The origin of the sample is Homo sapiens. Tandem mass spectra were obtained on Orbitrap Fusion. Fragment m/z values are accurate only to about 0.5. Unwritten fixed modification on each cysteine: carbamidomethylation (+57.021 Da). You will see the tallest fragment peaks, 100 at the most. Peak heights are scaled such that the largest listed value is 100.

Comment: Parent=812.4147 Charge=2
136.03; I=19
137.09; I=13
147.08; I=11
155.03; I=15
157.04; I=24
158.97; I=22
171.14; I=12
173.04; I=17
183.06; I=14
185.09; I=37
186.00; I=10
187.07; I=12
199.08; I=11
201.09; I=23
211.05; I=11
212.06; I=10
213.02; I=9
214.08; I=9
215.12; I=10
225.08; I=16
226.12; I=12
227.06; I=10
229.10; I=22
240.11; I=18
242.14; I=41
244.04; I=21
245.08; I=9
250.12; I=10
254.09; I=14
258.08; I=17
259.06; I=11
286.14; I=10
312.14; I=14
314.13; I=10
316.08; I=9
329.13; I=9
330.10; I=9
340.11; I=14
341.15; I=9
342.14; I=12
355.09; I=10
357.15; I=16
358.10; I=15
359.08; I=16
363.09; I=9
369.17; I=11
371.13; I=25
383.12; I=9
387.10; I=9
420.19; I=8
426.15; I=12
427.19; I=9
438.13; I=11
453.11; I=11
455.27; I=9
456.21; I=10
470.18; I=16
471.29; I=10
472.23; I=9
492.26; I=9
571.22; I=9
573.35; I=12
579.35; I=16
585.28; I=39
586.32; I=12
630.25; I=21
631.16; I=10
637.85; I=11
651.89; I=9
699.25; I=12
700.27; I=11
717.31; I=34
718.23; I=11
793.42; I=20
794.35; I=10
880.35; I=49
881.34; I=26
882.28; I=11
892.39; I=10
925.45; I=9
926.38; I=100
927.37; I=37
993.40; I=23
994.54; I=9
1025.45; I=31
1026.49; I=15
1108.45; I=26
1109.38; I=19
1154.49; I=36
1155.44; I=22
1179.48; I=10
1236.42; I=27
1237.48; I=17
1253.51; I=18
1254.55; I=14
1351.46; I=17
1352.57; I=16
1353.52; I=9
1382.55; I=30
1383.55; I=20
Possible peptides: {"LQEVEVPEDFGPVR(+10.01)": "99%"}
Modified residues: a heavy SILAC label on R14; Molecular formula: C66[13C]6H112N14[15N]4O24; Error: -1.9 ppm; Backbone bonds with an ion: 9 of 13; Protein match: Echinoderm microtubule-associated protein-like 2 (EML2, O95834); Protein positions: 328-341
Explained peaks: {"185.09": "y1", "214.08": "a2", "225.08": "b2-NH3", "242.14": "b2", "371.13": "b3", "420.19": "y4-H2O", "438.13": "y4", "453.11": "b4-NH3", "470.18": "b4", "571.22": "a5", "585.28": "y5", "586.32": "y5 M+1", "700.27": "y6", "926.38": "y8", "927.37": "y8 M+1", "1025.45": "y9", "1026.49": "y9 M+1", "1154.49": "y10", "1155.44": "y10 M+1", "1253.51": "y11", "1254.55": "y11 M+1", "1382.55": "y12", "1383.55": "y12 M+1"}